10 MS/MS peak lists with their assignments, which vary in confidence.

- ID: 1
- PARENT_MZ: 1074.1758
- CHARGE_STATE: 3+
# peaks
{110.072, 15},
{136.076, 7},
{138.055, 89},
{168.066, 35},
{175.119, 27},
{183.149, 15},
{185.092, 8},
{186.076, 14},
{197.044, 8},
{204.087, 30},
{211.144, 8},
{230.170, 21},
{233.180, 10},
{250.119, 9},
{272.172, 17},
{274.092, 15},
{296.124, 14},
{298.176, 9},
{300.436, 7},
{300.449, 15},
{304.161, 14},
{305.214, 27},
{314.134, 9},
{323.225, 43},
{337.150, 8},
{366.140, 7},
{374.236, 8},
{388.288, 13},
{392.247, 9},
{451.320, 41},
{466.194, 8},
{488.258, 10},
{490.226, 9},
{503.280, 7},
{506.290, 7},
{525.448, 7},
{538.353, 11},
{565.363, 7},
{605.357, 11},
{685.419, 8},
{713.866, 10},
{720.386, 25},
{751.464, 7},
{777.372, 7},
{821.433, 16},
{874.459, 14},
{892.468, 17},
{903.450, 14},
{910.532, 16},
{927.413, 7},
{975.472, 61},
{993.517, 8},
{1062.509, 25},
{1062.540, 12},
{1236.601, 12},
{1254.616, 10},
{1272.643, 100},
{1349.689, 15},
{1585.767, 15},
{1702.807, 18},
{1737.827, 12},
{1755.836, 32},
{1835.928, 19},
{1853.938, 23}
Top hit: (+304.21)-NSVDTATSSSLST(+79.97)PSEPLSPTSSLGEER
Certainty: 80%
Competing matches: (+304.21)-NSVDTATSSSLS(+79.97)TPSEPLSPTSSLGEER - 10%; (+304.21)-NSVDTATS(+79.97)SSLSTPSEPLSPTSSLGEER - 5%
The site of the modification is ambiguous.
Explained peaks under the best match:
mz,ion
175.119,y1
296.124,internal-PSE-H2O
298.176,internal-PLS
304.161,y2
305.214,cleaved tag
314.134,internal-PSE
490.226,y4
506.290,b2
605.357,b3
720.386,b4
777.372,y7
821.433,b5
874.459,b6-H2O
892.468,b6
927.413,y17^2
975.472,y9
993.517,b7
1062.509,y10
1062.540,b8-H2O
1236.601,b10-H2O
1254.616,b10
1272.643,y12
1349.689,b11-H2O
1585.767,y15
1755.836,y17-H3PO4

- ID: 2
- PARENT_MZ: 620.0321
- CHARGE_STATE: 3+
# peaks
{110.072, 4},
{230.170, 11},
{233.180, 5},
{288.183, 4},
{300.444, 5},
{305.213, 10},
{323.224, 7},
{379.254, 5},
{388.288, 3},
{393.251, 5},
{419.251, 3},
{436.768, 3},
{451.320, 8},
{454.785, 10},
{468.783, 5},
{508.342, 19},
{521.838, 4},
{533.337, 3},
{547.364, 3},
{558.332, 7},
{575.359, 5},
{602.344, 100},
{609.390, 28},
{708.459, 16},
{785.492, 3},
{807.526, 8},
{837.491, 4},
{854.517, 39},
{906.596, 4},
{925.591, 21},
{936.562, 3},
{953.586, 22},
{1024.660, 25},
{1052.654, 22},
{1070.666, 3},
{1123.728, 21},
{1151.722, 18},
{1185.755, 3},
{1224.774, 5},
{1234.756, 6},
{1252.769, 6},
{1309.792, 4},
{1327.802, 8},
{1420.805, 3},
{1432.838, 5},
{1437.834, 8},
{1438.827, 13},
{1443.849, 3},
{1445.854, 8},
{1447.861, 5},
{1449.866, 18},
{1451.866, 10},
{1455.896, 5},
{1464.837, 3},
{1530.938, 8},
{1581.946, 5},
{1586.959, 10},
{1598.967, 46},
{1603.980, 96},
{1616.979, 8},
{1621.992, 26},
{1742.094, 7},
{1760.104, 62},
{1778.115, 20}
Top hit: (+304.21)-NRPLS(+79.97)VVVTGK(+304.21)
Certainty: 99%
Competing matches: none found
Explained peaks:
mz,ion
288.183,b2^2
305.213,cleaved tag
393.251,b4^2
451.320,y1
508.342,y2
547.364,a2
558.332,b2-NH3
575.359,b2
609.390,y3
708.459,y4
785.492,b4
807.526,y5
854.517,b5-H3PO4
906.596,y6
953.586,b6-H3PO4
1052.654,b7-H3PO4
1151.722,b8-H3PO4
1185.755,y9-H3PO4
1252.769,b9-H3PO4
1309.792,b10-H3PO4

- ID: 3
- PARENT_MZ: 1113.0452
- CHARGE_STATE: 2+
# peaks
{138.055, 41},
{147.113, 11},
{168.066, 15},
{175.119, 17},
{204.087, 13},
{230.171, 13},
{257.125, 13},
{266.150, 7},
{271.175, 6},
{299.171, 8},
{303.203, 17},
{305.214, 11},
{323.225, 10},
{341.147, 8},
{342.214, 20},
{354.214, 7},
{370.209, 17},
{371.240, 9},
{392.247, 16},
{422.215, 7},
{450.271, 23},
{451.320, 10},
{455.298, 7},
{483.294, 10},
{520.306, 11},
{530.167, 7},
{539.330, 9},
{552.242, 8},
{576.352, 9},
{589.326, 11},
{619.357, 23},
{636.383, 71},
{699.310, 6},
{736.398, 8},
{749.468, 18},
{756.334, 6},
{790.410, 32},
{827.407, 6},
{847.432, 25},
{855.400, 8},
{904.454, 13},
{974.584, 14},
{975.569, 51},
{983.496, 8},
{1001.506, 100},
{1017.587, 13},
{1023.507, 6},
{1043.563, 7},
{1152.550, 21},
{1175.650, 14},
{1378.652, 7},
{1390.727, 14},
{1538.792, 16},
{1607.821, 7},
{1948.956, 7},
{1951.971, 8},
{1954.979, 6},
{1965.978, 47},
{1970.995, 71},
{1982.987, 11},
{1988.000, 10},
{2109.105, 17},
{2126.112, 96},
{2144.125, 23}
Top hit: (+304.21)-SQS(+79.97)FSEAEPQLPPAPVR as its M+1 isotope
Certainty: 90%
Competing matches: none found
Explained peaks:
mz,ion
175.119,y1
266.150,internal-PPA
305.214,cleaved tag
354.214,y3-NH3
371.240,y3
392.247,b1
520.306,b2
530.167,internal-QS(+79.97)FS
539.330,y5
589.326,b3-H3PO4
619.357,y6-NH3
636.383,y6
736.398,b4-H3PO4
749.468,y7
974.584,y9
1023.507,b7-H3PO4
1152.550,b8-H3PO4
1390.727,y13

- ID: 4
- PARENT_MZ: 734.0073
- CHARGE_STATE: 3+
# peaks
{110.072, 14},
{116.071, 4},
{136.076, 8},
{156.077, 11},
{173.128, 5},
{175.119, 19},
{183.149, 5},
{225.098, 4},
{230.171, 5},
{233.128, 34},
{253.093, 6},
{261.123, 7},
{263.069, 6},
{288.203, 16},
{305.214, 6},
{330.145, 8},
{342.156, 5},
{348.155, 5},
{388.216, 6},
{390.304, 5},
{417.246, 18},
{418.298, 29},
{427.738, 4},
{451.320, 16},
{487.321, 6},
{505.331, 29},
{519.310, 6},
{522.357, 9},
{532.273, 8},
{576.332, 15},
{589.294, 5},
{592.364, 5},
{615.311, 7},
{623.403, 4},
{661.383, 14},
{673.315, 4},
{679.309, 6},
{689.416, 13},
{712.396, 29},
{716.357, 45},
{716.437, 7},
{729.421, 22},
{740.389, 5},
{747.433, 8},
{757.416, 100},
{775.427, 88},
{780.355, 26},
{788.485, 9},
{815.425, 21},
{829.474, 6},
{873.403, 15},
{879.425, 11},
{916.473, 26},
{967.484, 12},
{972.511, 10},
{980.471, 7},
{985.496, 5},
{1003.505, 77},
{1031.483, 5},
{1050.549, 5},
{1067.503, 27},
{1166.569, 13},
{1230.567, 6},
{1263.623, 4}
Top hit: (+304.21)-ISSS(+79.97)NPYSTVTM(+15.99)DELR
Certainty: 95%
Competing matches: none found
Explained peaks:
mz,ion
136.076,imm. Y
175.119,y1
288.203,y2
305.214,cleaved tag
330.145,internal-PYS-H2O
348.155,internal-PYS
390.304,a1
417.246,y3
418.298,b1
487.321,b2-H2O
505.331,b2
532.273,y4
592.364,b3
615.311,y5-CH4SO
661.383,b4-H3PO4
679.309,y5
716.357,y6-CH4SO
775.427,b5-H3PO4
780.355,y6
815.425,y7-CH4SO
873.403,b5
879.425,y7
916.473,y8-CH4SO
980.471,y8
1003.505,y9-CH4SO
1067.503,y9
1166.569,y10-CH4SO
1230.567,y10
1263.623,y11-CH4SO

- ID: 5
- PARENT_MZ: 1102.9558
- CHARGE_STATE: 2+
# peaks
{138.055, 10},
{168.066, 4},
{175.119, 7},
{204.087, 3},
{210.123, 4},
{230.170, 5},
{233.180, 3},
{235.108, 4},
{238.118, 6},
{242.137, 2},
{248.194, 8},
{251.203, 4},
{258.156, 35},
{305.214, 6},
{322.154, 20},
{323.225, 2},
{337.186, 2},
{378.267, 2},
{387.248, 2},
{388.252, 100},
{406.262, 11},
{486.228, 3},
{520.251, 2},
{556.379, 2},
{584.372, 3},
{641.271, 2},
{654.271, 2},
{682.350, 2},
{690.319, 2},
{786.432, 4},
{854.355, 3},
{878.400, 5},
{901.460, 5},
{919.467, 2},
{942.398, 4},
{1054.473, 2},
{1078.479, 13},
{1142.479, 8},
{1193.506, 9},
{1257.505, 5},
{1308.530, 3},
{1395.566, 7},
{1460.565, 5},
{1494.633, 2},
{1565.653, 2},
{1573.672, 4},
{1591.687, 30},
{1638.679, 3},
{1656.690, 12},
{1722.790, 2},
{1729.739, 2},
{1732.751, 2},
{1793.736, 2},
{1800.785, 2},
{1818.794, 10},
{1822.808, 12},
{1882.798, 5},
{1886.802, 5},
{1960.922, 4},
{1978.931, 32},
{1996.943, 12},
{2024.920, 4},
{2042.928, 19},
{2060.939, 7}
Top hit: (+304.21)-T(+79.97)PVSDDAESTSM(+15.99)FDM(+15.99)R
Certainty: 90%
Competing matches: none found
Explained peaks:
mz,ion
175.119,y1
258.156,y2-CH4SO
305.214,cleaved tag
322.154,y2
486.228,b1
520.251,y4-CH4SO
584.372,b3-H3PO4
682.350,b3
786.432,b5-H3PO4
901.460,b6-H3PO4
942.398,y8-CH4SO
1142.479,y10-CH4SO
1257.505,y11-CH4SO

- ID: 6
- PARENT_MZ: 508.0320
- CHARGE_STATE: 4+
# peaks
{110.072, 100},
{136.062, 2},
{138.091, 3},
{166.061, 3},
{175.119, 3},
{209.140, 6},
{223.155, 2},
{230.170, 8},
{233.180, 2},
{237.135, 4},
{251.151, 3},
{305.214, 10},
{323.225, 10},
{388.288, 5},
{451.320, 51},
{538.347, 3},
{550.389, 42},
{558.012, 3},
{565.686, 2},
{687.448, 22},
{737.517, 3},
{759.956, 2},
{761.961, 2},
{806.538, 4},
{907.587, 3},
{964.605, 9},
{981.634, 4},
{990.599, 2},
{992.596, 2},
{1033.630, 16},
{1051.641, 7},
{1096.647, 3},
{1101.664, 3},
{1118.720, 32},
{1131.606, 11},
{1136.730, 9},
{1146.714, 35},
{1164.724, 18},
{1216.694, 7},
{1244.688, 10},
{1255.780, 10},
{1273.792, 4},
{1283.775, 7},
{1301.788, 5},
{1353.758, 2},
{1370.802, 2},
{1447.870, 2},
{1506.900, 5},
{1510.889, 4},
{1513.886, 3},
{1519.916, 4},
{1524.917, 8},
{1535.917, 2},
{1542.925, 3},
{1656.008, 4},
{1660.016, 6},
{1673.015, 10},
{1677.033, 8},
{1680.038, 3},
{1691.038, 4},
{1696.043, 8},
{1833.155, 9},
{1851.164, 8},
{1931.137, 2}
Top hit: (+304.21)-K(+304.21)S(+79.97)TGS(+79.97)IHVK(+304.21)
Certainty: 85%
Competing matches: (+304.21)-K(+304.21)ST(+79.97)GS(+79.97)IHVK(+304.21) - 10%
The site of the modification is ambiguous.
Explained peaks under the best match:
mz,ion
110.072,imm. H
209.140,internal-HV-CO
223.155,internal-IH-CO
237.135,internal-HV
251.151,internal-IH
305.214,cleaved tag
451.320,y1
550.389,y2
687.448,y3
737.517,b1
806.538,b2-H3PO4
907.587,b3-H3PO4
964.605,b4-H3PO4
1131.606,b5-H3PO4
1244.688,b6-H3PO4

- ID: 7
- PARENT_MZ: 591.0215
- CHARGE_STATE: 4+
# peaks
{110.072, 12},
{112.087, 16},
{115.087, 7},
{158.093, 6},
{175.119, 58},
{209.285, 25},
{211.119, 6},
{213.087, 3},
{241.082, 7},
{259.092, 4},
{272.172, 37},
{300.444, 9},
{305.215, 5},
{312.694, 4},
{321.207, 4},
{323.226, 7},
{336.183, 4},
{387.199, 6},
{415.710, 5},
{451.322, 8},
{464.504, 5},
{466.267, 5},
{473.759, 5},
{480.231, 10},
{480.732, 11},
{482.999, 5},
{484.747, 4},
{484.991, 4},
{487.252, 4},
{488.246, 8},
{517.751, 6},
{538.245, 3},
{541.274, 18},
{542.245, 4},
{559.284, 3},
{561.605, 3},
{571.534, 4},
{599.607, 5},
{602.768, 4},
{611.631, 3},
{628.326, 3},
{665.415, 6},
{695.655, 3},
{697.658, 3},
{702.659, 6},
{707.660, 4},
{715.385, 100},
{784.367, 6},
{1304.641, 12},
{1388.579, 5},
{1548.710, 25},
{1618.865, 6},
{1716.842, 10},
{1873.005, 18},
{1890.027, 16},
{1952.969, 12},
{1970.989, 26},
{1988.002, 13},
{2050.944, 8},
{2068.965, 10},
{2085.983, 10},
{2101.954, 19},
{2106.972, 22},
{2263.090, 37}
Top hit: (+304.21)-ASVRGSS(+79.97)EEDEDARTPDR
Certainty: 35%
Competing matches: (+304.21)-AS(+79.97)VRGSSEEDEDARTPDR - 25%; (+304.21)-ASVRGS(+79.97)SEEDEDARTPDR - 25%
The site of the modification is ambiguous.
Explained peaks under the best match:
mz,ion
112.087,imm. R-NH3
158.093,y1-NH3
175.119,y1
305.215,cleaved tag
387.199,y3
415.710,y7^2
466.267,b7-H3PO4^2
480.231,y8^2
480.732,y8^2+i
488.246,y4
715.385,y6
1304.641,b10-H3PO4
1548.710,b12-H3PO4

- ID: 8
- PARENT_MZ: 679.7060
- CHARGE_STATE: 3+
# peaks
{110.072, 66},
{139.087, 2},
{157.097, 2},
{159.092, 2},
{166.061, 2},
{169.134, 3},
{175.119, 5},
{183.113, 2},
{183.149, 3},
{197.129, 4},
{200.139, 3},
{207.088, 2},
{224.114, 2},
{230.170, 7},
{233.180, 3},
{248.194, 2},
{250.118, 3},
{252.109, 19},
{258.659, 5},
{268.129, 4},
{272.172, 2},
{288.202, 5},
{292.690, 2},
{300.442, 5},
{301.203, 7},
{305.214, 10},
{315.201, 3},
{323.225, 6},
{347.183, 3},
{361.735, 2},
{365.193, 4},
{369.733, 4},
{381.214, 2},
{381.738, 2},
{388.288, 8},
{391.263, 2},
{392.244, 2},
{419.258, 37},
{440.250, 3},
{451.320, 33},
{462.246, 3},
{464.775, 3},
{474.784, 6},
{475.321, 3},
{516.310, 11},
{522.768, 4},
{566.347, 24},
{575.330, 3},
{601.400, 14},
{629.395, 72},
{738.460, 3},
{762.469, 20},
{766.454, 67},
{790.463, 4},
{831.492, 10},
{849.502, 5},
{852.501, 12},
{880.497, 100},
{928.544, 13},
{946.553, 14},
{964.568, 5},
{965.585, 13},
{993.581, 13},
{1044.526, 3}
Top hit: (+304.21)-NPIHNIPST(+79.97)LDK(+304.21)
Certainty: 95%
Competing matches: (+304.21)-NPIHNIPS(+79.97)TLDK(+304.21) - 5%
The site of the modification is ambiguous.
Explained peaks under the best match:
mz,ion
110.072,imm. H
224.114,internal-HN-CO
252.109,internal-HN
305.214,cleaved tag
365.193,internal-IHN
381.738,y4-H3PO4^2
391.263,a1
419.258,b1
451.320,y1
462.246,internal-PIHN
516.310,b2
522.768,y6^2
566.347,y2
575.330,internal-PIHNI
601.400,a3
629.395,b3
738.460,a4
762.469,y4-H3PO4
766.454,b4
849.502,y5-H3PO4
852.501,a5
880.497,b5
946.553,y6-H3PO4
965.585,a6
993.581,b6
1044.526,y6

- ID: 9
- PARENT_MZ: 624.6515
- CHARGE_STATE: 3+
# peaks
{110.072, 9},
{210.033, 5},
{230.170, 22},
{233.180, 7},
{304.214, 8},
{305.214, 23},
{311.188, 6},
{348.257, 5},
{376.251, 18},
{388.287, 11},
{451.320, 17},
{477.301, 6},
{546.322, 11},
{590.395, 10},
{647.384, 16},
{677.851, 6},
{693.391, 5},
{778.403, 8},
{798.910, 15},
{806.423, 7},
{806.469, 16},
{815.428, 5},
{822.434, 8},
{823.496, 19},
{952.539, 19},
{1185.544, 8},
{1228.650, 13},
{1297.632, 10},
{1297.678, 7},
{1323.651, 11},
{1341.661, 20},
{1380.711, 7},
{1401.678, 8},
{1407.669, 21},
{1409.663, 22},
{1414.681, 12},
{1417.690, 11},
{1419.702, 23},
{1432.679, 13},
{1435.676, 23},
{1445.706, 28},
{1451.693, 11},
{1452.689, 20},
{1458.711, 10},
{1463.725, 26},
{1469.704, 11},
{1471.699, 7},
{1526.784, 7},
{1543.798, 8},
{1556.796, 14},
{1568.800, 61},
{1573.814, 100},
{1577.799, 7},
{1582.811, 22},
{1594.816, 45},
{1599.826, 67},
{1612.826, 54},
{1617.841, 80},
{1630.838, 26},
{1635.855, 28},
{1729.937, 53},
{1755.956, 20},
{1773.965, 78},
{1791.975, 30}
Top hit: (+304.21)-ATS(+79.97)FEESERK(+304.21)
Certainty: 90%
Competing matches: none found
Explained peaks:
mz,ion
304.214,y2^2
305.214,cleaved tag
348.257,a1
376.251,b1
451.320,y1
477.301,b2
546.322,b3-H3PO4
590.395,y2-NH3
693.391,b4-H3PO4
806.469,y4-NH3
822.434,b5-H3PO4
823.496,y4
952.539,y5
1228.650,y7
1297.678,y8-H3PO4
1323.651,b9-H3PO4

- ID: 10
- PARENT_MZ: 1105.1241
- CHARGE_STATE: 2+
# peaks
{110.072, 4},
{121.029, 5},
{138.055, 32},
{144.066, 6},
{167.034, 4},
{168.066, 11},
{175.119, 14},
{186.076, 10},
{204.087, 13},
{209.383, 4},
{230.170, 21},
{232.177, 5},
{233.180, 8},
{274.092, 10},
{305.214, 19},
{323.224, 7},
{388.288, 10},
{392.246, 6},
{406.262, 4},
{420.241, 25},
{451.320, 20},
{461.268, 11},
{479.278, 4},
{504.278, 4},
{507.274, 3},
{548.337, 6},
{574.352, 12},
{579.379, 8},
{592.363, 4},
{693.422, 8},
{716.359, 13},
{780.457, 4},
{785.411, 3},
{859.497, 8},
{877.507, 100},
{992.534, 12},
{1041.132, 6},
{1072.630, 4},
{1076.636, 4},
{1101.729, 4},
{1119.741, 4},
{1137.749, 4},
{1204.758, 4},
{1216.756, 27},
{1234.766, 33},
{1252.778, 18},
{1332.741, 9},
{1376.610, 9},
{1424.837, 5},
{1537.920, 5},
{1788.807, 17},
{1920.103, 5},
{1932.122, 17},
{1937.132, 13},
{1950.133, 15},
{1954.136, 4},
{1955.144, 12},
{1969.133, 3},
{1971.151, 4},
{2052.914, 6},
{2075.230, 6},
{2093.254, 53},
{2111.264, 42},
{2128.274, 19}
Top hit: (+304.21)-SS(+79.97)IIK(+304.21)DPSNQK(+304.21)
Certainty: 98%
Competing matches: none found
Explained peaks:
mz,ion
305.214,cleaved tag
392.246,b1
451.320,y1
461.268,b2-H3PO4
574.352,b3-H3PO4
579.379,y2
693.422,y3
780.457,y4
785.411,b4
859.497,y5-H2O
877.507,y5
992.534,y6
1119.741,b5-H3PO4
1234.766,b6-H3PO4
1332.741,b6
1424.837,y7
1537.920,y8

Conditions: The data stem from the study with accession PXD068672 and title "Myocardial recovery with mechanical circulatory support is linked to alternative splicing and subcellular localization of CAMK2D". Source species: Homo sapiens. The study looks for molecular signatures of myocardial recovery after left ventricular assist device (LVAD) support in heart failure. Paired pre- and post-LVAD left ventricular samples from responders and non-responders, plus non-failing control hearts, were profiled by TMTpro quantitative proteomics and phosphoproteomics. Enzymatic digestion was performed using trypsin. The experiment used Q Exactive HF-X as its mass spectrometer. Charge deconvolution was applied to those fragments whose charge was readable.